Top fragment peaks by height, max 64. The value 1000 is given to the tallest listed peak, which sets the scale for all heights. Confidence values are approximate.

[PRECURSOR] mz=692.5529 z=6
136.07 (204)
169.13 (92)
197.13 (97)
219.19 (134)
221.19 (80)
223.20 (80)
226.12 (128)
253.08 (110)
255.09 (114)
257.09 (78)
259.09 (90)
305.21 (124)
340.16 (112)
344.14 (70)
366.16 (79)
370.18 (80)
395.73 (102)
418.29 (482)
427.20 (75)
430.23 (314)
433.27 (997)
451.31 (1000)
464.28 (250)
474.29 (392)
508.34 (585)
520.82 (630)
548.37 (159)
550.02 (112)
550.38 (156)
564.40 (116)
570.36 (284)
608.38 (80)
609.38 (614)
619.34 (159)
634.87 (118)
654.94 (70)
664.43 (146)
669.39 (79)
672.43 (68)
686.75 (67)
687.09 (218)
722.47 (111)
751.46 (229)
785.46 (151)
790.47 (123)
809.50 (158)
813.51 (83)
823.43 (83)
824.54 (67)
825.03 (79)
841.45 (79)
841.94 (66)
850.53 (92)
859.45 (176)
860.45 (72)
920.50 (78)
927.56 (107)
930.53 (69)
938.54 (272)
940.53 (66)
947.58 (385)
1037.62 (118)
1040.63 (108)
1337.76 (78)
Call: (+304.21)-QPQNSPLSVAQQVALIYTGINGYLDDLPVSNVK(+304.21)
Reliability: probable, 90%
PTMs: an iTRAQ 8-plex tag on the N-terminus and an iTRAQ 8-plex tag on K33
Elemental formula: C172[13C]14H301N47[15N]2O57
Mass error: +4.0 ppm
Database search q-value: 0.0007
Protein match: ATP synthase subunit alpha, chloroplastic (atpA, A0T0F1)
Position in protein: 423-455
Species: Phaeodactylum tricornutum
Observed mass: 4149.274 Da
Order not fixed by the main ion series: P2-S5, P6-L27
Assigned peaks:
136.07 (204) <immonium Y>
169.13 (92) <?>
197.13 (97) <?>
219.19 (134) <?>
221.19 (80) <?>
223.20 (80) <?>
226.12 (128) <?>
253.08 (110) <?>
255.09 (114) <?>
257.09 (78) <?>
259.09 (90) <?>
305.21 (124) <whole tag>
340.16 (112) <int PQN>
344.14 (70) <int LDD>
366.16 (79) <?>
370.18 (80) <?>
395.73 (102) <?>
418.29 (482) <?>
427.20 (75) <?>
430.23 (314) <?>
433.27 (997) <b1>
451.31 (1000) <y1>
464.28 (250) <?>
474.29 (392) <y6²⁺>
508.34 (585) <?>
520.82 (630) <?>
548.37 (159) <?>
550.02 (112) <?>
550.38 (156) <y2>
564.40 (116) <?>
570.36 (284) <?>
608.38 (80) <?>
609.38 (614) <?>
619.34 (159) <?>
634.87 (118) <?>
654.94 (70) <?>
664.43 (146) <y3>
669.39 (79) <?>
672.43 (68) <?>
686.75 (67) <?>
687.09 (218) <?>
722.47 (111) <?>
751.46 (229) <y4>
785.46 (151) <?>
790.47 (123) <?>
809.50 (158) <?>
813.51 (83) <?>
823.43 (83) <?>
824.54 (67) <?>
825.03 (79) <?>
841.45 (79) <b5-H2O>
841.94 (66) <?>
850.53 (92) <y5>
859.45 (176) <b5>
860.45 (72) <y13-H2O²⁺>
920.50 (78) <?>
927.56 (107) <?>
930.53 (69) <?>
938.54 (272) <?>
940.53 (66) <?>
947.58 (385) <y6>
1037.62 (118) <?>
1040.63 (108) <?>
1337.76 (78) <?>

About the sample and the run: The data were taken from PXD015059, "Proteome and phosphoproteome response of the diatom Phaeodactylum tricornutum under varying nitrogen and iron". The sample was prepared from Phaeodactylum tricornutum. Recorded for this sample: material: cells. Proteins were proteolysed with trypsin. Data were collected on LTQ Orbitrap Velos.